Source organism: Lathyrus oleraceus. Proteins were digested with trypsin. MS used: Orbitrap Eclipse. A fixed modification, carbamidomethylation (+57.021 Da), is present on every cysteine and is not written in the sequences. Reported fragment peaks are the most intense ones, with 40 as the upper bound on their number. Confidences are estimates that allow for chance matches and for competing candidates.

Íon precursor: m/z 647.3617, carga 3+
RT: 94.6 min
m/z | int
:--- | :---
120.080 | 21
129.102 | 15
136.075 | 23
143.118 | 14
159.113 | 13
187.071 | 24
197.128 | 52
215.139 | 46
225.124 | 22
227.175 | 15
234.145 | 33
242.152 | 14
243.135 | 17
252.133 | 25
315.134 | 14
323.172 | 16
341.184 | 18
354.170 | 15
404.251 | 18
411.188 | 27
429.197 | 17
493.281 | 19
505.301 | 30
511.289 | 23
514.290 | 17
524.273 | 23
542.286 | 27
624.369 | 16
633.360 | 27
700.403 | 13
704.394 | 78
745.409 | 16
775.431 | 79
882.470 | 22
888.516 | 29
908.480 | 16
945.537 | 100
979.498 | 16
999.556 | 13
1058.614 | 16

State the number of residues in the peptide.
20 residues.

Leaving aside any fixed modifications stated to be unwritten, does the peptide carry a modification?
Modifications to report: none.

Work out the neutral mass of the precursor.
1939.063 Da, calculated as (m/z − 1.00728) × 3.

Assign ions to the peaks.
945.54 [y10], 775.43 [y8], 704.39 [y7], 215.14 [a2], 234.15 [y2], 505.30 [y5], 888.52 [y9], 633.36 [y6], 411.19 [b4-H2O], 542.29 [b5], 187.07 [internal-EG], 524.27 [b5-H2O], 511.29 [internal-PATALG], 882.47 [b9], 225.12 [b2-H2O], 404.25 [y4], 341.18 [internal-PATA], 429.20 [b4], 514.29 [a5], 243.14 [b2], 1058.61 [y11], 129.10 [y1-H2O], 354.17 [b3-H2O], 242.15 [internal-ALG]

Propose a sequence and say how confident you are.
EIEGLPATALGLAAQTAVSK
How sure: 0.99

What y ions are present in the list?
y2, y4, y5, y6, y7, y8, y9, y10 and y11.

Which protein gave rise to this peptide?
oligopeptidase A (KIW84_023900, A0A9D5BCB2, Pisum sativum), residues 279 to 298.